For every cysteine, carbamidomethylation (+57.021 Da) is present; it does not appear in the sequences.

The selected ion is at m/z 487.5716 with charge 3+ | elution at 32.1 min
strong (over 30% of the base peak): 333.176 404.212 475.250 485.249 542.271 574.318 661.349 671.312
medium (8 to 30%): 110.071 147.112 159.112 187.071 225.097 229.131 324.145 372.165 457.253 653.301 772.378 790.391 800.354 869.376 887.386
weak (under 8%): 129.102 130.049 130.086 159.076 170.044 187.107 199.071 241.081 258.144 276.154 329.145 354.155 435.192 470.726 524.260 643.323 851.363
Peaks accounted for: y1 = 147.11, y2 = 276.15, y3 = 333.18, y4 = 404.21, y5 = 475.25, y6 = 574.32, y7 = 661.35, y8 = 790.39, b2 = 225.10, b3 = 372.17, b4 = 485.25, b5 = 542.27, b6 = 671.31, b7 = 800.35, b8 = 887.39, y1-H2O = 129.10, y1-NH3 = 130.09, y2-H2O = 258.14, y8-H2O = 772.38, b3-H2O = 354.16, b5-H2O = 524.26, b6-H2O = 653.30, b8-H2O = 869.38, b8-H2O 2+ = 435.19, a4 = 457.25, int GE-CO = 159.08, int SV-CO = 159.11, int GE = 187.07, int SV = 187.11, int AAGE = 329.15, imm H = 110.07
Peptide matches:
1. HSFIGEESVAAGEK, very high
Mods: none
Molecular formula: C63H97N17O23
Calculated monoisotopic mass: 1459.6943 Da
Bond coverage: 12 of 13
From protein: Inositol monophosphatase 1 (IMPA1, P29218)
Species: Homo sapiens

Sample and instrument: Sample from Homo sapiens. How were the ions fragmented? By HCD.